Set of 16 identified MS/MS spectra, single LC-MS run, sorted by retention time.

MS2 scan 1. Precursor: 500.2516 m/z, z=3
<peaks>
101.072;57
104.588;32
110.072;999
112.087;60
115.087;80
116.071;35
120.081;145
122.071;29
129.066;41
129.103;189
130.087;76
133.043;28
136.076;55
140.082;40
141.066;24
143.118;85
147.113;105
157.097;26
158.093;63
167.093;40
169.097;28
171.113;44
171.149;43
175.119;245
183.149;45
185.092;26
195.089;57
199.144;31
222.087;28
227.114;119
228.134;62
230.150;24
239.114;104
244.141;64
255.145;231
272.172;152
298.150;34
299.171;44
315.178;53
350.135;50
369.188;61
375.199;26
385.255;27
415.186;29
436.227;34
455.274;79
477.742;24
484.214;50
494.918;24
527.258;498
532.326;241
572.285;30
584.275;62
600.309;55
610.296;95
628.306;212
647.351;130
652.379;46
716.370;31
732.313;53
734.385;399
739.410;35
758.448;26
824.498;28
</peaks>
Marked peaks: y1 +R = 175.119; y2 +P = 272.172; y3 +I = 385.255; y4 +F = 532.326; y5 +D = 647.351; y6 +S = 734.385; y7^2 +H = 436.227; b2 +SR = 244.141; b3 +A = 315.178; b3^2 = 158.093; b5 +PD = 527.258; b6 +T = 628.306; b9^2 +HSD = 484.214; y2-NH3 = 255.145; y6-H2O = 716.370; y8-H2O^2 = 477.742; y10-NH3^2 = 584.275; b2-NH3 = 227.114; b3-NH3 = 298.150; b6-H2O = 610.296; a6 = 600.309; internal AP = 169.097; internal TH = 239.114; internal SDF = 350.135; immonium H = 110.072; immonium R-NH3 = 112.087; immonium F = 120.081
Top candidate: SRAPDTHSDFIPR
Confidence: almost certain

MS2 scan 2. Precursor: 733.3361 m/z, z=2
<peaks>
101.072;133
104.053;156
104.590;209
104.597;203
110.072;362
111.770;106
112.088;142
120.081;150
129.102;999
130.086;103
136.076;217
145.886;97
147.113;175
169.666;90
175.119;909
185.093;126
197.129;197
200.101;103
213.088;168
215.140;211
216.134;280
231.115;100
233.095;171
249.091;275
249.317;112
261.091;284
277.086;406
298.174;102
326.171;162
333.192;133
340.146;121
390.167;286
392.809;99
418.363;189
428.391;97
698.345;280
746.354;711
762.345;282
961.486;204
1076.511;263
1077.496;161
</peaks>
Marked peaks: y1 +R = 175.119; y6 = 746.354; y8 +SK = 961.486; y9 +D = 1076.511; b2 +M(ox)E = 277.086; b3 +I = 390.167; b2-CH4SO = 213.088; b3-CH4SO = 326.171; a2 = 249.091; immonium M = 104.053; immonium R-NH3 = 112.088
Top candidate: M(ox)EIDSKPEVMDR
Confidence: highly likely

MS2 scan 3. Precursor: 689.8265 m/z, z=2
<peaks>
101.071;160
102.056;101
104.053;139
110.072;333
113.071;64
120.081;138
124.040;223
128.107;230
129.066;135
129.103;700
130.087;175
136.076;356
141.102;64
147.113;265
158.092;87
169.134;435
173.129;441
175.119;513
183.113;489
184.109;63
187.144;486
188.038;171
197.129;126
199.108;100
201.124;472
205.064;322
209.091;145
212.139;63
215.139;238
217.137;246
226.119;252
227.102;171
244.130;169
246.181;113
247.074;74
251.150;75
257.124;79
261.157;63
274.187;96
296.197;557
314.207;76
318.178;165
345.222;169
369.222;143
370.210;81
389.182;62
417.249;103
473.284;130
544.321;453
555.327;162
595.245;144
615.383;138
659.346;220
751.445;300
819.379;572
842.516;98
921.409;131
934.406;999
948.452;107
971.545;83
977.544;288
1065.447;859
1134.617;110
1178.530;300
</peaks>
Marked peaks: y1 +R = 175.119; y2 +V = 274.187; y3 +A = 345.222; y4 +Q = 473.284; y5 +A = 544.321; y6 +D = 659.346; y7 +C(cam) = 819.379; y8 +D = 934.406; y9 +M = 1065.447; y10 +L = 1178.530; b2 +VT = 201.124; b3 +L = 314.207; y1-NH3 = 158.092; b2-H2O = 183.113; b3-H2O = 296.197; a2 = 173.129; internal TL-CO = 187.144; internal TL-H2O = 197.129; internal TL = 215.139; internal MD = 247.074; internal AQAV = 370.210; immonium Q = 101.071; immonium M = 104.053
Top candidate: VTLMDC(cam)DAQAVR
Confidence: almost certain
Probable second peptide in the scan: AAGEHEPASAVAPEPVSVPPR (3+, m/z 690.02): y3 = 369.222; y5 = 555.327; b6 = 595.245; y7 = 751.445; b10 = 921.409; y9 = 977.544

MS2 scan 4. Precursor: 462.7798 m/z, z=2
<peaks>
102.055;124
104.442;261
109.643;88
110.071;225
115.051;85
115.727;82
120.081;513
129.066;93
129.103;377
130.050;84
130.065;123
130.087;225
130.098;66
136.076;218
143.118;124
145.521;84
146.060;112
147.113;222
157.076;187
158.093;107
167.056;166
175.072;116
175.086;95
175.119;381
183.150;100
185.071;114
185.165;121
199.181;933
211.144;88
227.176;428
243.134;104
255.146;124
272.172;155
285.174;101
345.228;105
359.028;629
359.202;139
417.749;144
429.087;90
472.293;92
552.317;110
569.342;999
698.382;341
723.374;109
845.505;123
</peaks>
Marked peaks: y1 +R = 175.119; y2 +P = 272.172; y3 +S = 359.202; y4 +L = 472.293; y5 +P = 569.342; y5^2 = 285.174; y6 +E = 698.382; b2 +LL = 227.176; y1-NH3 = 158.093; y2-NH3 = 255.146; y5-NH3 = 552.317; a2 = 199.181; internal PL-CO = 183.150; internal PL = 211.144; internal LE = 243.134; immonium E = 102.055
Top candidate: LLEPLSPR
Confidence: almost certain

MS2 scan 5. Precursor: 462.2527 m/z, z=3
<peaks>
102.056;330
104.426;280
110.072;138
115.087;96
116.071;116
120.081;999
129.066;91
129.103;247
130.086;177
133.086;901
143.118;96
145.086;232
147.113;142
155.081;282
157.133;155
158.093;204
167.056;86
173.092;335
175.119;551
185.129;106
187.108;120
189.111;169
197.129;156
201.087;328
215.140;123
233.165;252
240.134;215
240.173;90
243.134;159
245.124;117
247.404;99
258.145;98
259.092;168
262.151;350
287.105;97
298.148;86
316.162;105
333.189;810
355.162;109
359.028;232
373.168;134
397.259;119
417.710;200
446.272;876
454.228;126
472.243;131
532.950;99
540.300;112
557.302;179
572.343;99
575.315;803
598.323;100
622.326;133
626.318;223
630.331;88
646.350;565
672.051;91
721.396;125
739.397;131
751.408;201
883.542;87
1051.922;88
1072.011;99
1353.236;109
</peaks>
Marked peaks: y1 +R = 175.119; y2 +S = 262.151; y3 +A = 333.189; y4 +L = 446.272; y5 +E = 575.315; y6 +A = 646.350; b2 +EK = 258.145; b3 +D = 373.168; b4 +V = 472.243; b6 +PG = 626.318; b7 +L = 739.397; y1-NH3 = 158.093; y2-NH3 = 245.124; y3-NH3 = 316.162; y5-H2O = 557.302; b2-H2O = 240.134; b3-H2O = 355.162; b4-H2O = 454.228; b7-H2O = 721.396; a1 = 102.056; a6 = 598.323; internal PG = 155.081; internal LA-CO = 157.133; internal AE-CO = 173.092; internal LA = 185.129; internal VP = 197.129; internal AE = 201.087; internal EL-CO = 215.140; internal EL = 243.134
Top candidate: EKDVPGLAELASR
Confidence: almost certain

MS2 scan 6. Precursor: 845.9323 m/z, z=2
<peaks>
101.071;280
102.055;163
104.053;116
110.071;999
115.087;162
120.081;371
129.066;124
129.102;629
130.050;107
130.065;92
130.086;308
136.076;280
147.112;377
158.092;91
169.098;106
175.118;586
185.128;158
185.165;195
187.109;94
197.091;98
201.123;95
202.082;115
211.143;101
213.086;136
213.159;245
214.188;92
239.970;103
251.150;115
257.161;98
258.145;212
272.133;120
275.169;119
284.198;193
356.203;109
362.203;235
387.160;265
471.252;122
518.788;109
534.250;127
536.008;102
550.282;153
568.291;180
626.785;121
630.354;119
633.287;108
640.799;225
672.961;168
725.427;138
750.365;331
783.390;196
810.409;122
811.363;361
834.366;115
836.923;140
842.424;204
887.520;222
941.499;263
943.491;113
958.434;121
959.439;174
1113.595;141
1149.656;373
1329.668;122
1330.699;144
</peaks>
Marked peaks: y1 +K = 147.112; y2 +Q = 275.169; y3 +S = 362.203; y5 +TS = 550.282; y7 +AE = 750.365; b2 +RD = 272.133; b3 +D = 387.160; b7 = 842.424; b8 +V = 941.499; b8^2 = 471.252; b12 = 1329.668; y1-H2O = 129.102; y1-NH3 = 130.086; y2-H2O = 257.161; y2-NH3 = 258.145; p-H2O^2 = 836.923; internal LVA = 284.198; immonium Q = 101.071; immonium E = 102.055
Top candidate: RDDIQTLVAETSSQK
Confidence: almost certain

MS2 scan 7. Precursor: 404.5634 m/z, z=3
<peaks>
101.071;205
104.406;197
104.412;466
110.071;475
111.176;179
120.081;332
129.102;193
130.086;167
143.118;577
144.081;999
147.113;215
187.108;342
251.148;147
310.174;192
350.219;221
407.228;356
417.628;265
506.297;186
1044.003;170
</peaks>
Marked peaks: y1 +K = 147.113; y2 +Y = 310.174; y3 +P = 407.228; y4 +V = 506.297; y1-H2O = 129.102; y1-NH3 = 130.086; a2 = 101.071; internal VLH = 350.219; immonium H = 110.071
Top candidate: AGIDVLHVPYK
Confidence: highly likely

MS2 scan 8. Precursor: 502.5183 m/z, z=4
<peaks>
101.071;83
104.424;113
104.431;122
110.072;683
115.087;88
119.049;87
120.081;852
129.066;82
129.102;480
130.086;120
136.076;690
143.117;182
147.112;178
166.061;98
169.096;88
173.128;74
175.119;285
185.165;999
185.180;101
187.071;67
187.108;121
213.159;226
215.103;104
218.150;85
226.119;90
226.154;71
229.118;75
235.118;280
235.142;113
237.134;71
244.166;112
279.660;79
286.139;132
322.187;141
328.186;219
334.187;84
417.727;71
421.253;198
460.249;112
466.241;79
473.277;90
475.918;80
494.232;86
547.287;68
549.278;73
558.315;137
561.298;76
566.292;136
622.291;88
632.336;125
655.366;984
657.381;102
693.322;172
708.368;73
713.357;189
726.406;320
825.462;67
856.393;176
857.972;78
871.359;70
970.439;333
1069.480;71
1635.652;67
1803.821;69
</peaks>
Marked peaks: y1 +R = 175.119; y2 +F = 322.187; y3 +V = 421.253; y4 +H = 558.315; y4^2 = 279.660; y5 +P = 655.366; y5^2 = 328.186; y6 +A = 726.406; y7 +V = 825.462; b2 +LV = 213.159; b9^2 = 417.727; b13-H2O^2 = 632.336; a2 = 185.165; internal GA-CO = 101.071; internal GA = 129.066; internal AP = 169.096; internal DA = 187.071; internal VD-CO = 187.108; internal VD = 215.103; internal PH = 235.118; internal HV = 237.134; internal VDA = 286.139; internal PHV = 334.187; immonium H = 110.072; immonium F = 120.081; immonium Y = 136.076
Top candidate: LVVDAAHGAAYNVAPHVFR
Confidence: almost certain

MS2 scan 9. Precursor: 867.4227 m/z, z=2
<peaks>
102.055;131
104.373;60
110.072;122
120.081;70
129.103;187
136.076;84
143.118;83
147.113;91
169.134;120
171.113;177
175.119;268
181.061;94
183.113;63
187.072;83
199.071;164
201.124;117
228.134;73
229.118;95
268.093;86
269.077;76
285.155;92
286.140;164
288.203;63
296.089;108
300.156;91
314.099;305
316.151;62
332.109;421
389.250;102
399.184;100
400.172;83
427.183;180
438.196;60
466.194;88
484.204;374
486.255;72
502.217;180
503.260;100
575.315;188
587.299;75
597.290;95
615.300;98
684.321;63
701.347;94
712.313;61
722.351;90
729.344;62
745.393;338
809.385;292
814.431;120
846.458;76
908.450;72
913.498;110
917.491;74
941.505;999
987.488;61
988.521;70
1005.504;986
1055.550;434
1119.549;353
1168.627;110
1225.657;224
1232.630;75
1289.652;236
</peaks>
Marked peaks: y1 +R = 175.119; y2 +I = 288.203; y3 +T = 389.250; y5 +GE = 575.315; y6 +M(ox) = 722.351; y7 +S = 809.385; y8 +V = 908.450; y9 +P = 1005.504; y9^2 = 503.260; y10 +N = 1119.549; y11 +L = 1232.630; y12 +G = 1289.652; b3 +ESD = 332.109; b5 +LG = 502.217; b6 +L = 615.300; b7 +N = 729.344; y9-CH4SO = 941.505; y9-H2O = 987.488; y10-CH4SO = 1055.550; y11-CH4SO = 1168.627; y12-CH4SO = 1225.657; b2-H2O = 199.071; b3-H2O = 314.099; b4-H2O = 427.183; b5-H2O = 484.204; b6-H2O = 597.290; b7-NH3 = 712.313; a1 = 102.055; a7 = 701.347; internal LG-CO = 143.118; internal LG = 171.113; internal GE = 187.072; internal DL-CO = 201.124; internal LN = 228.134; internal DL = 229.118; internal GLN = 285.155; internal DLG = 286.140; internal SDL = 316.151
Top candidate: ESDLGLNPVSM(ox)GETIR
Confidence: almost certain

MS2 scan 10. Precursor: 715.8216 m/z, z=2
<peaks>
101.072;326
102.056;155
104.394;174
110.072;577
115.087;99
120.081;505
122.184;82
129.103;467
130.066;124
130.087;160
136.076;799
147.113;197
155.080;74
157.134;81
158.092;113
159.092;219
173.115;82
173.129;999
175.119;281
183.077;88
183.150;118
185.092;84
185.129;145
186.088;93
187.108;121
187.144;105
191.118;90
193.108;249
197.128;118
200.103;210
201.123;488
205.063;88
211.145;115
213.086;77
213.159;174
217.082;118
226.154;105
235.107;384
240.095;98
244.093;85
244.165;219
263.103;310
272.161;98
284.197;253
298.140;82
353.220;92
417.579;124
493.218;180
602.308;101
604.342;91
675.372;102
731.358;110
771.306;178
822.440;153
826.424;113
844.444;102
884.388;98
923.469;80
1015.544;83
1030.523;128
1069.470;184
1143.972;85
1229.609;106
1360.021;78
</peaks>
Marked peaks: y1 +R = 175.119; y4 +TGC(cam) = 493.218; y6 +YD = 771.306; y7 +I = 884.388; y9 +GQ = 1069.470; b2 +DF = 263.103; y1-NH3 = 158.092; a2 = 235.107; immonium Q = 101.072; immonium F = 120.081; immonium Y = 136.076
Top candidate: DFVGQIYDTGC(cam)R
Confidence: almost certain
Probable second peptide in the scan: TVAQWIEEQTPK (2+, m/z 715.37): y1 = 147.113; b2 = 201.123; y2 = 244.165; b3 = 272.161; y5 = 602.308; y6 = 731.358; y7 = 844.444; y8 = 1030.523; y10 = 1229.609

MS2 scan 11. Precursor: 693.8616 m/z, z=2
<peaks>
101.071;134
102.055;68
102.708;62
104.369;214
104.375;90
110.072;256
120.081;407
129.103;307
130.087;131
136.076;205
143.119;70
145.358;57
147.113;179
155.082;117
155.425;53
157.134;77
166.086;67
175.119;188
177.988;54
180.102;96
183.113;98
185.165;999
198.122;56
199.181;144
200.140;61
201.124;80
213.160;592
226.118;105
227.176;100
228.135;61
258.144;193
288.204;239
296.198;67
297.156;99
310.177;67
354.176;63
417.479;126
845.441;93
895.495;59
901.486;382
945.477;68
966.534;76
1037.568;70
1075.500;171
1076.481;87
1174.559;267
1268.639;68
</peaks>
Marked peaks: y1 +K = 147.113; y2 +Y = 310.177; y7 = 845.441; y9 +DD = 1075.500; y10 +V = 1174.559; b2 +VL = 213.160; y1-H2O = 129.103; y1-NH3 = 130.087; a2 = 185.165; internal SL-H2O = 183.113; internal SL = 201.124; immonium F = 120.081; immonium Y = 136.076
Top candidate: VLVDDTSFSLYK
Confidence: highly likely

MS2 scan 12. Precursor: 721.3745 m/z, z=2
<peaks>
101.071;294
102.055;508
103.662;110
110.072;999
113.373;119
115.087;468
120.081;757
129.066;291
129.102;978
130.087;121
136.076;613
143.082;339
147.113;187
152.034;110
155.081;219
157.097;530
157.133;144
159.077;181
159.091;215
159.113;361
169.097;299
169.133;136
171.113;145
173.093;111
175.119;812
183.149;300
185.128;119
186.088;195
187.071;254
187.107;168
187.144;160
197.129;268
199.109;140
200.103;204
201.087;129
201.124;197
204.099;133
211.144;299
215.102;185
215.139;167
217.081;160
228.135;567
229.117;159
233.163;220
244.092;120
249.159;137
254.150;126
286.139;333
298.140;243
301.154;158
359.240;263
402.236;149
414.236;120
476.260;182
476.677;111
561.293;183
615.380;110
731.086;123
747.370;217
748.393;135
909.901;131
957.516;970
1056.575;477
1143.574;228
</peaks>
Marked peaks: y1 +R = 175.119; y3 +LA = 359.240; y5 +SD = 561.293; y6 +W = 747.370; y8 +PL = 957.516; y10 +GE = 1143.574; b2 +GV = 157.097; b3 +A = 228.135; a2 = 129.102; internal AAG = 200.103; immonium E = 102.055; immonium W = 159.091
Top candidate: GVAAGEPLWSDLAR
Confidence: almost certain

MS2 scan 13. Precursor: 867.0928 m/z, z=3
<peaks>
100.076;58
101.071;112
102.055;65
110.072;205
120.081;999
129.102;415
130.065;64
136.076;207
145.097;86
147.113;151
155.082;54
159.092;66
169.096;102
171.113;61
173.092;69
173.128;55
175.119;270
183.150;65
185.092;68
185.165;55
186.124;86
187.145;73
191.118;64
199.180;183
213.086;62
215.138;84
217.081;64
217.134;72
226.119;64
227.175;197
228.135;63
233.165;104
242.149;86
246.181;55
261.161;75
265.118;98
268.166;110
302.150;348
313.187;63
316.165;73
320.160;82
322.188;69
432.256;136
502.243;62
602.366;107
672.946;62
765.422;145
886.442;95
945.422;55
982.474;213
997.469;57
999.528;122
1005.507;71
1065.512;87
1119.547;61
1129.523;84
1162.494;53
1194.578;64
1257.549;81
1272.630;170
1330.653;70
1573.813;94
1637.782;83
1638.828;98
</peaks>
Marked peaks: y1 +R = 175.119; y4 +GVT = 432.256; y6 +GI = 602.366; y7 +Y = 765.422; y9 +GC(cam) = 982.474; y10 +M(ox) = 1129.523; b2 +AT = 173.092; b3 +F = 320.160; y10-CH4SO = 1065.512; y15-CH4SO = 1573.813; b2-H2O = 155.082; b3-H2O = 302.150; b9-NH3 = 945.422; a2 = 145.097; internal PA = 169.096; internal AV = 171.113; internal GK = 186.124; internal GIG = 228.135; internal FL-CO = 233.165; internal LQ = 242.149; internal FL = 261.161; internal PAV = 268.166; immonium Q = 101.071; immonium F = 120.081; immonium Y = 136.076
Top candidate: ATFLDDNGKPAVLQM(ox)GC(cam)YGIGVTR
Confidence: highly likely

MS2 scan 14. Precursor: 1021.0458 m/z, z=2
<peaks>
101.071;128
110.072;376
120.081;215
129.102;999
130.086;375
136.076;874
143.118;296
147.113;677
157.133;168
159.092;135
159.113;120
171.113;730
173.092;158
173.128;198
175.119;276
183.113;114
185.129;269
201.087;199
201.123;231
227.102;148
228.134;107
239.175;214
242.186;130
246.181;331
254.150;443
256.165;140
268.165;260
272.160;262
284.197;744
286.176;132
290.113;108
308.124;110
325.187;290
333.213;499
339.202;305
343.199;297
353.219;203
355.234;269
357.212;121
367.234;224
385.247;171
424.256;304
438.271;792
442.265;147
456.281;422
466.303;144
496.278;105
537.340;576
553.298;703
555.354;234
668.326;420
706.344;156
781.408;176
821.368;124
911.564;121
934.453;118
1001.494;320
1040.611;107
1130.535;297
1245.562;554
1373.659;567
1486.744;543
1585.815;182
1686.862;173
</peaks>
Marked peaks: y1 +K = 147.113; y2 +V = 246.181; y3 +S = 333.213; y4 +Y = 496.278; y5 +G = 553.298; y6 +D = 668.326; y7 +I = 781.408; y9 +GY = 1001.494; y10 +E = 1130.535; y11 +D = 1245.562; y12 +K = 1373.659; y13 +L = 1486.744; y14 +V = 1585.815; y15 +T = 1686.862; b2 +VA = 171.113; b3 +I = 284.197; b4 +A = 355.234; b5 +T = 456.281; b6 +V = 555.354; b9 +LKD = 911.564; y1-H2O = 129.102; y1-NH3 = 130.086; b5-H2O = 438.271; b6-H2O = 537.340; a2 = 143.118; internal AI-CO = 157.133; internal AT = 173.092; internal TV-CO = 173.128; internal TV-H2O = 183.113; internal AI = 185.129; internal TV = 201.123; internal LK = 242.186; internal ATV-H2O = 254.150; internal AIA = 256.165; internal IAT-H2O = 268.165; internal ATV = 272.160; internal IAT = 286.176; internal GYS-H2O = 290.113; internal GYS = 308.124; internal LKD = 357.212; internal IATV = 385.247; immonium Y = 136.076
Top candidate: VAIATVLKDEGYIDGYSVK
Confidence: almost certain

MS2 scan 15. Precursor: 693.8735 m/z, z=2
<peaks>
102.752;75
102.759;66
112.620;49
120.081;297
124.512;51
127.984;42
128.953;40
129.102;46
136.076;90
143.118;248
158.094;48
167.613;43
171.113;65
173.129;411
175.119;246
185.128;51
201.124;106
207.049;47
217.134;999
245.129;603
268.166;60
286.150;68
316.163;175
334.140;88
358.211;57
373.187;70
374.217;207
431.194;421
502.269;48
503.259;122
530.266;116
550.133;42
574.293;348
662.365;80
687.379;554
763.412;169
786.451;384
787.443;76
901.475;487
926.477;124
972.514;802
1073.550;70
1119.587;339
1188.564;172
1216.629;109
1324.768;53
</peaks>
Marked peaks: y1 +R = 175.119; y3 +AQ = 374.217; y4 +E = 503.259; y5 +A = 574.293; y6 +L = 687.379; y7 +V = 786.451; y8 +D = 901.475; y9 +A = 972.514; y10 +F = 1119.587; y11 +P = 1216.629; b2 +GL = 171.113; b3 +P = 268.166; y1-NH3 = 158.094; y2-NH3 = 286.150; a2 = 143.118; internal LA = 185.128; internal PF-CO = 217.134; internal PF = 245.129; internal FAD = 334.140; internal LPF = 358.211; internal PFAD = 431.194; internal PFADV = 530.266; immonium F = 120.081
Top candidate: GLPFADVLAEAQR
Confidence: almost certain
Probable second peptide in the scan: SIDFYTSVLGMR (2+, m/z 694.85): b2 = 201.124; y6 = 662.365; y7 = 763.412; y8 = 926.477; y9 = 1073.550

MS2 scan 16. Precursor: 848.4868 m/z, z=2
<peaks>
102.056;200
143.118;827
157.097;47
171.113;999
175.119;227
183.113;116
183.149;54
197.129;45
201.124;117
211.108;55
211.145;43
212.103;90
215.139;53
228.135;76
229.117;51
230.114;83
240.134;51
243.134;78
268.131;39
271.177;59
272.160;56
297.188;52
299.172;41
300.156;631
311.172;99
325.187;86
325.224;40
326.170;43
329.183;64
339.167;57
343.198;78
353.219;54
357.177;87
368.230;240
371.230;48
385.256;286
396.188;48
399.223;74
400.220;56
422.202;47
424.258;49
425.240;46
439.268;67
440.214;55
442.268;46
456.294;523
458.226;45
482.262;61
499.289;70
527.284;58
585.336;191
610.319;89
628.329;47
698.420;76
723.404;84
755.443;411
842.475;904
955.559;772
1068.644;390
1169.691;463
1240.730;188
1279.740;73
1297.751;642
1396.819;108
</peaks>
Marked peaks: y1 +R = 175.119; y3 +PI = 385.256; y4 +A = 456.294; y5 +E = 585.336; y6 +I = 698.420; y7 +G = 755.443; y8 +S = 842.475; y9 +I = 955.559; y10 +L = 1068.644; y11 +T = 1169.691; y12 +A = 1240.730; y13 +G = 1297.751; y14 +V = 1396.819; b2 +GL = 171.113; b3 +E = 300.156; b4 +V = 399.223; b6 +GA = 527.284; b7 +T = 628.329; y2-NH3 = 271.177; y3-NH3 = 368.230; y4-NH3 = 439.268; y13-H2O = 1279.740; b7-H2O = 610.319; b8-H2O = 723.404; a2 = 143.118; a3 = 272.160; a4 = 371.230; a6 = 499.289; internal VG = 157.097; internal IS-H2O = 183.113; internal PI-CO = 183.149; internal TL-H2O = 197.129; internal IS = 201.124; internal EV-H2O = 211.108; internal PI = 211.145; internal GAT-H2O = 212.103; internal TL = 215.139; internal VGA = 228.135; internal EV = 229.117; internal GAT = 230.114; internal LE = 243.134; internal VGAT = 329.183; internal GATL = 343.198; internal EVGA = 357.177; immonium E = 102.056
Top candidate: GLEVGATLISGIEAPIR
Confidence: almost certain

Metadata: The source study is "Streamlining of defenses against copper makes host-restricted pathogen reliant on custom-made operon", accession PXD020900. Species sampled: Bordetella bronchiseptica. Experimental condition: material: cells; medium: Stainer-Scholte medium. The protein sample was treated with trypsin for digestion. Analysis was carried out on Q Exactive.